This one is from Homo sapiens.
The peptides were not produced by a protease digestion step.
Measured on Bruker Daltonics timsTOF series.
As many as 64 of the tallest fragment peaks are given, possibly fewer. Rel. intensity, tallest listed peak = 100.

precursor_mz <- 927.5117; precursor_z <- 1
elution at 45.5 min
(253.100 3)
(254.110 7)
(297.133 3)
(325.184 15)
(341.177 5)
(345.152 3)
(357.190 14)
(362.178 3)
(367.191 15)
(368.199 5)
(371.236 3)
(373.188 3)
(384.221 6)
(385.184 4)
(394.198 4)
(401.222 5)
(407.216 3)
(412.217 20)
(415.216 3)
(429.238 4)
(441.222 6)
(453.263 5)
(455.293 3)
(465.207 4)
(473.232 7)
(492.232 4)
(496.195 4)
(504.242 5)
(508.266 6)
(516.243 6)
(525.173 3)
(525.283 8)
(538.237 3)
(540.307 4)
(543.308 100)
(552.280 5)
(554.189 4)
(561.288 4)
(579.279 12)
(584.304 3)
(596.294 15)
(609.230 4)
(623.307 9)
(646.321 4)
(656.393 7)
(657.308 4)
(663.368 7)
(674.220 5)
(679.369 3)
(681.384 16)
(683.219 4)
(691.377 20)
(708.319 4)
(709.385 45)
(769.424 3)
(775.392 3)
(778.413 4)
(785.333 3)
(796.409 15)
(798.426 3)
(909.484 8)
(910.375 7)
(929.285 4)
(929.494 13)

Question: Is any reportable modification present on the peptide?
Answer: None.

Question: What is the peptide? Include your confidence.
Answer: SPSLPNISL (very high)

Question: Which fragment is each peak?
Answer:
LPN internal	325.184
b4-H2O	367.191
b4-H2O 13C	368.199
SLPN internal	412.217
y4-NH3	429.238
y5	543.308
b6-NH3	579.279
b6	596.294
y6	656.393
a7	681.384
b7-H2O	691.377
b7	709.385
b8-H2O	778.413
b8	796.409
precursor-H2O	909.484

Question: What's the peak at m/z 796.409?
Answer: The peak at m/z 796.409 is the ion b8, which here means the first 8 residues (SPSLPNIS), charge 1+.

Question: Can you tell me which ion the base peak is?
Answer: Ion: y5. m/z: 543.308. Corresponds to the last 5 residues (PNISL), charge 1+.

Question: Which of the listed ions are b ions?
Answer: b6, b7 and b8.